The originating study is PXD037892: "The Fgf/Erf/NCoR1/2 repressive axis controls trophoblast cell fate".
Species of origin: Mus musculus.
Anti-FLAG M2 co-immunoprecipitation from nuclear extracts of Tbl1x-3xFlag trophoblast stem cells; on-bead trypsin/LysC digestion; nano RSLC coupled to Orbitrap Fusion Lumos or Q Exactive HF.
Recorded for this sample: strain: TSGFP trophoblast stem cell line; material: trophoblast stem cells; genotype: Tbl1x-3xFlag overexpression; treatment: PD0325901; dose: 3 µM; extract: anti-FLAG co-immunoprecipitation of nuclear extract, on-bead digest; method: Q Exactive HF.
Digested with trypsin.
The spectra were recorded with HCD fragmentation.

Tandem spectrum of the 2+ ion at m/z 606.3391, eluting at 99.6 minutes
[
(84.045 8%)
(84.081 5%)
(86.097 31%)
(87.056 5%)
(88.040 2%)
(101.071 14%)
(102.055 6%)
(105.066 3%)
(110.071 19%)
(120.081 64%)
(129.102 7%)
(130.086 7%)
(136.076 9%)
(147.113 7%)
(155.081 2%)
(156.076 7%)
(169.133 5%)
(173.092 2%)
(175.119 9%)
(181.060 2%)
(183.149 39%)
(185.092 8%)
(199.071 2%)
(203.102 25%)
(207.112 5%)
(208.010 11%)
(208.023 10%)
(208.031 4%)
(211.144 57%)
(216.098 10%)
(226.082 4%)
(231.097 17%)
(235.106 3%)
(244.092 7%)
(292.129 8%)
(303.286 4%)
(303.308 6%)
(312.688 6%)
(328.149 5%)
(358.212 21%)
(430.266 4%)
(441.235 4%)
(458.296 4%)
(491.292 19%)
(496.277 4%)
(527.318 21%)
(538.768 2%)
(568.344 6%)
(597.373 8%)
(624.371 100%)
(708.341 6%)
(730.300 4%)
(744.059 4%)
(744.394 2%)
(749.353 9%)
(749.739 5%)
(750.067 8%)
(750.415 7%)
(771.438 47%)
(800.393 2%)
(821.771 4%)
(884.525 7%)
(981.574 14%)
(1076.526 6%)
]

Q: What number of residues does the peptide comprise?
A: 11 residues long.

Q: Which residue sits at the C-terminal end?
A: Residue: lysine (K).

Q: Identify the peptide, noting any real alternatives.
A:
  TEPLFPPPSVK	high, 99%

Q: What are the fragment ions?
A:
Imm-E-H2O	84.045
Imm-K-NH3	84.081
Imm-L/I	86.097
Imm-E	102.055
Imm-F	120.081
y_1-H2O	129.102
y_1-NH3	130.086
y_1	147.113
int(PL-CO)	183.149
int(PS)	185.092
a_2	203.102
int(PL)	211.144
b_2	231.097
y_6 2+	312.688
b_3	328.149
int(PLF)	358.212
y_4	430.266
b_4	441.235
y_9 2+	491.292
y_5	527.318
y_6	624.371
y_7	771.438
y_8	884.525
y_9	981.574